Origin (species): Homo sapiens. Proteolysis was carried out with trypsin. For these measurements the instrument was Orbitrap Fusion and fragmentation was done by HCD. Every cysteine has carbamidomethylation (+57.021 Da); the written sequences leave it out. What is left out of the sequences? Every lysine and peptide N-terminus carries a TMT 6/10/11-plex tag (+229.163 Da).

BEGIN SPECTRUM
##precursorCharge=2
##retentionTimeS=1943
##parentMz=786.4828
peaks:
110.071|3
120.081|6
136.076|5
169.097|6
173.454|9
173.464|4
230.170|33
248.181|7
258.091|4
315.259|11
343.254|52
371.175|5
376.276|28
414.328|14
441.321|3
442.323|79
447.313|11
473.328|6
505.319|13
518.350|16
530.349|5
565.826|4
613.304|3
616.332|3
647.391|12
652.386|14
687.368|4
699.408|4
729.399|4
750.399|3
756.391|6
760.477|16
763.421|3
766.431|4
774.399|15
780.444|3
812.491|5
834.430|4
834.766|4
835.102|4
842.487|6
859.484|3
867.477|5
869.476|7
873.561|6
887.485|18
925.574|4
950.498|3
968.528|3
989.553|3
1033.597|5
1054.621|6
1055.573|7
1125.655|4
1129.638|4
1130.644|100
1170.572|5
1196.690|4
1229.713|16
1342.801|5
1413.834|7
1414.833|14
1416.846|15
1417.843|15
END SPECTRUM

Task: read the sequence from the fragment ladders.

The precursor ion (m/z 786.4828, charge 2+) has a neutral mass of 1570.951 Da.

y series, reading in from the C-terminus, initial value water plus a proton (19.018):
y1 376.276: +357.258 = K(+229.16)
y2 447.313: +71.037 = A
y3 518.350: +71.037 = A
y4 647.391: +129.041 = E
y5 760.477: +113.086 = L/I
y6 873.561: +113.084 = L/I
y7 1033.597: +160.036 = C(+57.02)
y8 1130.644: +97.047 = P
y9 1229.713: +99.069 = V
From the final y ion to the full peptide (MH+): 342.25 = L/I with the terminal +229.16

In the b series, reading runs from the N-terminus and begins at a proton (1.007):
b1 343.254: +342.247 = L/I with the terminal +229.16
b2 442.323: +99.069 = V
b4 699.408: +257.085 = a mass that would fit C(+57.02) + P, or E + Q
b5 812.491: +113.083 = L/I
b6 925.574: +113.083 = L/I
b7 1054.621: +129.047 = E
b8 1125.655: +71.034 = A
b9 1196.690: +71.035 = A
From the last b ion to the whole peptide (MH+ - H2O): 357.26 = K(+229.16)

The peptide matched here is LVPCILEAAK; its mass is calculated as 1570.952 Da. The ladders do not distinguish L from I.

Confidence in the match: firm, 99%
Fragment matches: y(1) = 376.276, y(2) = 447.313, y(3) = 518.350, y(4) = 647.391, y(5) = 760.477, y(6) = 873.561, y(7) = 1033.597, y(8) = 1130.644, y(8)(2+) = 565.826, y(9) = 1229.713, b(1) = 343.254, b(2) = 442.323, b(4) = 699.408, b(5) = 812.491, b(6) = 925.574, b(7) = 1054.621, b(8) = 1125.655, b(9) = 1196.690, a(1) = 315.259, a(2) = 414.328, internal-PC = 258.091, internal-PCI = 371.175, internal-PCILE = 613.304, cleaved tag = 230.170